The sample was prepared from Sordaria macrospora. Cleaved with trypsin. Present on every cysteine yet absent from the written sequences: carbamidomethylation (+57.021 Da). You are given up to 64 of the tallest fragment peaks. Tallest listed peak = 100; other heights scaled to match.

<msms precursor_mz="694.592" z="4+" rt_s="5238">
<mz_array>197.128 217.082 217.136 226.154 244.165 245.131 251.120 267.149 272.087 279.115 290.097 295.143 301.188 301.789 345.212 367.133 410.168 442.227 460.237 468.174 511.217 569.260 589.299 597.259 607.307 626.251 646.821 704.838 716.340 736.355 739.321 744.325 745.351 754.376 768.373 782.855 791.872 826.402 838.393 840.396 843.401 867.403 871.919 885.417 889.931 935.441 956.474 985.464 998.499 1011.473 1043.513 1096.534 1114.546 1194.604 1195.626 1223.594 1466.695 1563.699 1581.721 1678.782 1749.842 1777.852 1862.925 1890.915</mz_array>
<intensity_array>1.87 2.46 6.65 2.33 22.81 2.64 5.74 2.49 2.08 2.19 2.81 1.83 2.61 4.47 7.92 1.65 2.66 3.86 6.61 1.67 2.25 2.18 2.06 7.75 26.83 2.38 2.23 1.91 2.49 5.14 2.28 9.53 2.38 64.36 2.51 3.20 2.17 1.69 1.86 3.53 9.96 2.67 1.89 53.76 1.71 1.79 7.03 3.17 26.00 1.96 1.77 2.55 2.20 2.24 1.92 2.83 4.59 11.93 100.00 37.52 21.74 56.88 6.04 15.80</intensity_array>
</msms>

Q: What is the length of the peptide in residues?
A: Residue count: 25.

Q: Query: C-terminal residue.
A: K, that is, lysine.

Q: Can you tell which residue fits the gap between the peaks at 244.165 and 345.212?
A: Gap of 101.047 observed, consistent with residue mass 101.048 for threonine (T).

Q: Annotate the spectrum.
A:
mz,ion
244.165,y2 +PK
345.212,y3 +T
460.237,y4 +D
607.307,y5 +F
754.376,y6 +F
885.417,y7 +M
998.499,y8 +I
1194.604,y10 +PV
290.097,b3 +SSD
597.259,b6 +LGH
744.325,b7 +F
843.401,b8 +V
956.474,b9 +L
1043.513,b10 +S
1114.546,b11 +A
1466.695,b14 +THN
1581.721,b15 +D
1678.782,b16 +P
1777.852,b17 +V
1890.915,b18 +I
1011.473,b19++ +M
226.154,y2-H2O
442.227,y4-H2O
589.299,y5-H2O
736.355,y6-H2O
867.403,y7-H2O
646.821,y11-NH3++
272.087,b3-H2O
1096.534,b11-H2O
1563.699,b15-H2O
782.855,b15-NH3++
1749.842,a17
1862.925,a18
197.128,int. PV
217.082,int. DT
217.136,int. IM-CO
245.131,int. IM
251.120,int. MF-CO
267.149,int. FF-CO
279.115,int. MF
295.143,int. FF
367.133,int. HND
410.168,int. FFD
511.217,int. FFDT

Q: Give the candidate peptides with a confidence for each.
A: SSDLGHFVLSATHNDPVIMFFDTPK (high, 99%)

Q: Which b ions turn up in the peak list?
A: b3, b6, b7, b8, b9, b10, b11, b14, b15, b16, b17, b18 and b19.

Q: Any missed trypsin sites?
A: The peptide contains none.